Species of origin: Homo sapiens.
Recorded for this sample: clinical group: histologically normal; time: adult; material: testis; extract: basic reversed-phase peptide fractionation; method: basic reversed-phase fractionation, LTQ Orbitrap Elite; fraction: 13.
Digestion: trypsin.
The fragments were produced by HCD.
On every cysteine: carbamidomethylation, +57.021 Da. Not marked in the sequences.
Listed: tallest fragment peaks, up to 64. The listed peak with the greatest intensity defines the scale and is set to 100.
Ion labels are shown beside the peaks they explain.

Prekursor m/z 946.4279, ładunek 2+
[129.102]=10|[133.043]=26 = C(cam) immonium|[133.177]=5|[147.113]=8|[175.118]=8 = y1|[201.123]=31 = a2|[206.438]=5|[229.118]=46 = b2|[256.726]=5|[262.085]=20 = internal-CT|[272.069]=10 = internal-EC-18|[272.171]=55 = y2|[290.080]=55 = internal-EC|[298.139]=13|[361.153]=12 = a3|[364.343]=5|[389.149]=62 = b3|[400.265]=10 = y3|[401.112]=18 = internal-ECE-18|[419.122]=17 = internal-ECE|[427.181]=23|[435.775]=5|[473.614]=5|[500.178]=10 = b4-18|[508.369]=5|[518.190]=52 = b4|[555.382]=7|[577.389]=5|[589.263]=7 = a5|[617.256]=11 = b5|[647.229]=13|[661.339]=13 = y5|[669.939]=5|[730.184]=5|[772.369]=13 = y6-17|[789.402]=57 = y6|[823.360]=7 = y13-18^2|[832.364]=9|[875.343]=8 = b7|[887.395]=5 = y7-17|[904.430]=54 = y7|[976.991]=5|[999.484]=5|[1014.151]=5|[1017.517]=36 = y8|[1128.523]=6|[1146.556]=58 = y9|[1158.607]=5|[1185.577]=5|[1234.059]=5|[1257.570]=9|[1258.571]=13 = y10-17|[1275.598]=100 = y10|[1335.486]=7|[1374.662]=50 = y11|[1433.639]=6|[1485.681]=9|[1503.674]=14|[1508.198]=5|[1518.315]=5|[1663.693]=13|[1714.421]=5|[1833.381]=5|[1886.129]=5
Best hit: VECEVEEIDQCTKPR
Confidence: near certain, 99%
Formula: C76H126N22O30S2
Monoisotopic mass: 1890.8452 Da
Share of listed intensity explained: 78%
Protein: WAP four-disulfide core domain protein 6 (WFDC6, Q9BQY6)
Precursor neutral mass: 1890.841 Da
Stretches of unproven order: V1-E2, C11-T12